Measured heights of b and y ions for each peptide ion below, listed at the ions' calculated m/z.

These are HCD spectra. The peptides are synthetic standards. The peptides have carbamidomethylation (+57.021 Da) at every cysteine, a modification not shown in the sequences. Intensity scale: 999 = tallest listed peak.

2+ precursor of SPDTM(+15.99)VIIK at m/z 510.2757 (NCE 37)
147.1128/999 y1, 185.0921/712 b2, 260.1969/698 y2, 300.1190/270 b3, 360.7198/15 y6++,
373.2809/348 y3, 401.1667/72 b4, 466.7597/615 y8++, 472.3493/208 y4, 548.2021/178 b5,
619.3848/127 y5, 647.2705/191 b6, 720.4324/348 y6, 760.3546/35 b7, 835.4594/650 y7,
932.5121/42 y8

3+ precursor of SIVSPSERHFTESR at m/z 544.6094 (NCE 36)
175.1190/86 y1, 201.1234/473 b2, 262.1510/280 y2, 300.1918/25 b3, 391.1936/21 y3,
466.7385/93 y7++, 574.7758/33 y9++, 623.3022/355 y10++, 639.3097/72 y5, 666.8182/589 y11++,
716.3524/999 y12++, 776.3686/109 y6

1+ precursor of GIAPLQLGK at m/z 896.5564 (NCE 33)
147.1128/24 y1, 171.1128/58 b2, 204.1343/86 y2, 242.1499/169 b3, 317.2183/197 y3,
339.2027/999 b4, 445.2769/198 y4, 452.2867/282 b5, 558.3610/49 y5, 580.3453/129 b6,
655.4138/778 y6, 693.4294/84 b7, 726.4509/235 y7, 750.4509/26 b8

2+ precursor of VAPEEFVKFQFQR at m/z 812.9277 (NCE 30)
171.1128/18 b2, 175.1190/50 y1, 303.1775/15 y2, 450.2459/20 y3, 476.7718/11 y7++,
526.2507/22 b5, 550.3060/19 y8++, 578.3045/48 y4, 614.8273/77 y9++, 673.3192/25 b6,
679.3486/41 y10++, 725.3729/154 y5, 727.8750/999 y11++, 763.3936/154 y12++, 772.3876/33 b7,
853.4679/169 y6, 952.5363/90 y7, 1099.6047/93 y8, 1228.6473/55 y9, 1357.6899/21 y10,
1454.7427/55 y11

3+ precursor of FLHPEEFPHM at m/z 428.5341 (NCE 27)
150.0583/145 y1, 287.1172/213 y2, 312.6606/43 b5++, 377.1819/54 b6++, 384.1700/510 y3,
398.2187/299 b3, 443.6918/352 y7++, 512.2213/258 y8++, 531.2384/109 y4, 568.7633/253 y9++,
624.3140/67 b5, 660.2810/101 y5, 753.3566/253 b6, 789.3236/88 y6, 886.3763/999 y7,
900.4250/117 b7

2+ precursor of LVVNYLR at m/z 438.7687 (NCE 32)
175.1190/111 y1, 213.1598/213 b2, 288.2030/28 y2, 312.2282/6 b3, 332.6925/2 y5++,
451.2664/78 y3, 565.3093/288 y4, 664.3777/999 y5, 763.4461/157 y6

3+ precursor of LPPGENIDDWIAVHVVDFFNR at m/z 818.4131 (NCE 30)
175.1190/109 y1, 211.1441/533 b2, 517.2643/258 y8++, 566.7985/56 y9++, 583.2987/300 y4,
602.3171/62 y10++, 698.3256/165 y5, 751.8988/135 y12++, 797.3940/457 y6, 896.4625/386 y7,
1033.5214/458 y8, 1073.5212/108 y18++, 1122.0476/999 y19++, 1132.5898/114 y9, 1137.5211/77 b10,
1203.6270/223 y10, 1316.7109/84 y11

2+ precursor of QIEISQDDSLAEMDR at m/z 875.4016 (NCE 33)
175.1190/999 y1, 242.1499/236 b2, 371.1925/314 b3, 421.1864/126 y3, 550.2289/166 y4,
621.2661/206 y5, 734.3502/111 y6, 821.3822/291 y7, 1051.4360/279 y9, 1179.4946/201 y10,
1266.5266/794 y11, 1379.6107/285 y12, 1508.6533/318 y13

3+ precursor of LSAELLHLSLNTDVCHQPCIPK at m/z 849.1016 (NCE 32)
147.1128/412 y1, 201.1234/310 b2, 244.1656/999 y2, 401.2031/234 b4, 440.2289/79 y7++,
514.2871/182 b5, 614.3331/449 y5, 704.3776/75 b13++, 742.3916/136 y6, 764.4301/92 b7,
834.8953/114 y14++, 877.5142/187 b8, 879.4506/120 y7, 891.4373/75 y15++, 959.9667/189 y16++,
966.4858/194 b17++, 1039.4812/161 y8, 1137.5721/115 y19++

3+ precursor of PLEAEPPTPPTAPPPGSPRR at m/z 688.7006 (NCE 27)
175.1190/16 y1, 211.1441/102 b2, 340.1867/114 b3, 383.7196/8 y7++, 411.2238/89 b4,
432.2459/79 y8++, 467.7645/10 y9++, 540.2664/247 b5, 615.3411/64 y12++, 637.3192/14 b6,
665.8649/11 y13++, 714.3913/68 y14++, 734.3719/8 b7, 762.9177/999 y15++, 766.4318/8 y7,
827.4390/105 y16++, 835.4196/28 b8, 862.9576/178 y17++, 927.4789/334 y18++, 984.0209/76 y19++,
1201.6100/17 b12